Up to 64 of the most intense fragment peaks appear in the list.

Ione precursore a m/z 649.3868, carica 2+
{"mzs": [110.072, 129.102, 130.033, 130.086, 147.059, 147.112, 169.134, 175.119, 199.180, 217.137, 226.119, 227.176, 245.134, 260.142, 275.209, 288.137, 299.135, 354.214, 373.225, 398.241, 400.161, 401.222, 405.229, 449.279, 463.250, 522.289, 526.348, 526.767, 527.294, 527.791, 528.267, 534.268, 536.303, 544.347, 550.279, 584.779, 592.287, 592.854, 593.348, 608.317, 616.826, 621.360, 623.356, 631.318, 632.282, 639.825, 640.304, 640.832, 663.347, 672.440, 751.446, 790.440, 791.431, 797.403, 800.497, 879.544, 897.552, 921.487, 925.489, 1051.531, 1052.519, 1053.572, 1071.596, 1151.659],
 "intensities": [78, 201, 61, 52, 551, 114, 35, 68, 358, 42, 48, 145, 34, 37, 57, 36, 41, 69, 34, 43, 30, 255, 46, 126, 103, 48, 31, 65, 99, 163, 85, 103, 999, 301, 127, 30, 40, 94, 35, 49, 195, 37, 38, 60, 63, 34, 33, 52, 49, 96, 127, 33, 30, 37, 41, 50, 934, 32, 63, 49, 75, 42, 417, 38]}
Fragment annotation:
147.112,y1
275.209,y2
544.347,y5
672.440,y6
800.497,y7
897.552,y8
449.279,y8++
1071.596,y9
536.303,y9++
227.176,b2
401.222,b3
1151.659,b10
129.102,y1-H2O
130.086,y1-NH3
879.544,y8-H2O
527.294,y9-H2O++
527.791,y9-NH3++
608.317,b5-H2O
199.180,a2
373.225,a3
226.119,int(PQ)
260.142,int(IC(pam)-CO)
288.137,int(IC(pam))
354.214,int(PQK)
398.241,int(KPAT)
Suggested sequence: LIC(pam)PQKPATKK
Confidence: 90%
Theoretical neutral mass: 1296.7588 Da | Mass error: +0.2 ppm | Share of listed intensity explained: 63% | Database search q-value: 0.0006 | From protein: beta-N-acetylhexosaminidase (Amuc_1032, B2UQX3) | Protein positions: 245-255 | Taxon: Akkermansia muciniphila

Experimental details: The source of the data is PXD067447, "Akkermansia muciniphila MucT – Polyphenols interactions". Species: Akkermansia muciniphila ATCC BAA-835. Conditions of this sample: strain: MucT (ATCC BAA-835); material: cells; medium: basal medium; treatment: vehicle control; time: 12 h. The proteins were cleaved with trypsin. The instrument was Orbitrap Exploris 480, and the fragmentation method was HCD.